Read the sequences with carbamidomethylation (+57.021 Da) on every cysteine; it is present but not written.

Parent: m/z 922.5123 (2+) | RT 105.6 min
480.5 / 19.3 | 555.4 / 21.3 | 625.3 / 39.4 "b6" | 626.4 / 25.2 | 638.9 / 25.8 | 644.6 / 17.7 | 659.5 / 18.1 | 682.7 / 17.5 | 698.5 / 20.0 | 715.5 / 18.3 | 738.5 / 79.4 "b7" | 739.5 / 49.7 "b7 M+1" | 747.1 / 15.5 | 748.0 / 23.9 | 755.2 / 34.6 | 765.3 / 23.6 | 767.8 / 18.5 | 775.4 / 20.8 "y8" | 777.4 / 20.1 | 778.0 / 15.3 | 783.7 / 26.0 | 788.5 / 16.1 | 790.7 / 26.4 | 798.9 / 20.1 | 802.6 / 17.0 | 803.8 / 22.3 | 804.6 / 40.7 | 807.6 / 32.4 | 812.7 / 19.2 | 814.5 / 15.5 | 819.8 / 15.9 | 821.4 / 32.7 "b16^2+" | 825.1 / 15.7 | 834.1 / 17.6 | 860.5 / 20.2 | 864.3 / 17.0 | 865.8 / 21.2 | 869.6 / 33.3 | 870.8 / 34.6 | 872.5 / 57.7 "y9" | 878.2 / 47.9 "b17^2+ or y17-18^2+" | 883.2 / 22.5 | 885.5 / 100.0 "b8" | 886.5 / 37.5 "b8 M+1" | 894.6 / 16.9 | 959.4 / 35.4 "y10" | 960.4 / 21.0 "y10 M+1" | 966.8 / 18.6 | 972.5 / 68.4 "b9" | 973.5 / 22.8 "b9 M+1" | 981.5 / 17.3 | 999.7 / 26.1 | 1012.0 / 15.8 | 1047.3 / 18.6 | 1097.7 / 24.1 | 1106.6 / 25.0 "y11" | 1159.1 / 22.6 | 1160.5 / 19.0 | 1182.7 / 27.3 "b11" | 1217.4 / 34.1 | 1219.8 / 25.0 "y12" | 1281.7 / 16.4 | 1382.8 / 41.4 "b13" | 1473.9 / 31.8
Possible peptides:
1. APDKNVIFSPLSISTALA | 0.99
Mods: none
Calculated mass: 1843.0091 Da
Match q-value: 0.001
Taxon: Homo sapiens
Measured neutral mass: 1843.010 Da

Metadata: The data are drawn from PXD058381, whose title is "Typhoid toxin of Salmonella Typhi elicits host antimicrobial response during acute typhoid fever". Sample source (organism): Homo sapiens. Experimental condition: material: blood plasma, immunodepleted of 14 abundant proteins. Digested with trypsin. Instrument = LTQ Orbitrap Elite; fragmentation = CID. Fragment m/z values are accurate only to about 0.5.